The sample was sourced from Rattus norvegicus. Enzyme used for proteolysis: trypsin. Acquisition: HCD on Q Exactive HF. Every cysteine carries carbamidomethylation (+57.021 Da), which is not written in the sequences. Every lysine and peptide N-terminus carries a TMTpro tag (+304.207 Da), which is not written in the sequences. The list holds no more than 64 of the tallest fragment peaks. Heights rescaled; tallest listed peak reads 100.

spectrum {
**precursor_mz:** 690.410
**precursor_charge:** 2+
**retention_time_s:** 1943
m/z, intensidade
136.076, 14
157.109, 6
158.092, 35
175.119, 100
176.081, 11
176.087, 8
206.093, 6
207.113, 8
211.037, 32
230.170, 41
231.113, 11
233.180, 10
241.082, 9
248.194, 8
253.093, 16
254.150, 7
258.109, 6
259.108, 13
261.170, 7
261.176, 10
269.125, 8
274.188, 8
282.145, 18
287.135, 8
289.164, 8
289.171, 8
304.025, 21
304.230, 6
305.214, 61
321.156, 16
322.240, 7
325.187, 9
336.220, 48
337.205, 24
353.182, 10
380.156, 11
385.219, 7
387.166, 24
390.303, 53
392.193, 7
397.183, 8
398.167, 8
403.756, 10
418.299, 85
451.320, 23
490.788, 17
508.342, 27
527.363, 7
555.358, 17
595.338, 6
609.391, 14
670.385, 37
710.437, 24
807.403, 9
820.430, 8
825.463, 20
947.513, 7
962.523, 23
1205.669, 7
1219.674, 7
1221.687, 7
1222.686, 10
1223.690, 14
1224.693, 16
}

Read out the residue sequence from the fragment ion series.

The precursor's neutral mass is 1378.805 Da, given m/z 690.410 and charge 2+.

y fragments, read from the C-terminus, starting with one water and one proton (19.018):
y1 451.320: +432.302 = K(+304.21)
y2 508.342: +57.022 = G
y3 609.391: +101.049 = T
y4 710.437: +101.046 = T
y5 825.463: +115.026 = D
y6 962.523: +137.060 = H
What is left from the last y ion to MH+: 417.29 = L/I with the terminal +304.21

Start at 1.007 (a proton) and follow the b series from the N-terminus:
b1 418.299: +417.292 = L/I with the terminal +304.21
b2 555.358: +137.059 = H
b3 670.385: +115.027 = D

Spectrum assigned to IHDTTGK (calc. 1378.807 Da). Note that the steps do not separate L from I.

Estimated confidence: very high, 99%
Peak identities:
305.214: intact tag
390.303: a_1
418.299: b_1
451.320: y_1
508.342: y_2
527.363: a_2
555.358: b_2
609.391: y_3
670.385: b_3
710.437: y_4
825.463: y_5
962.523: y_6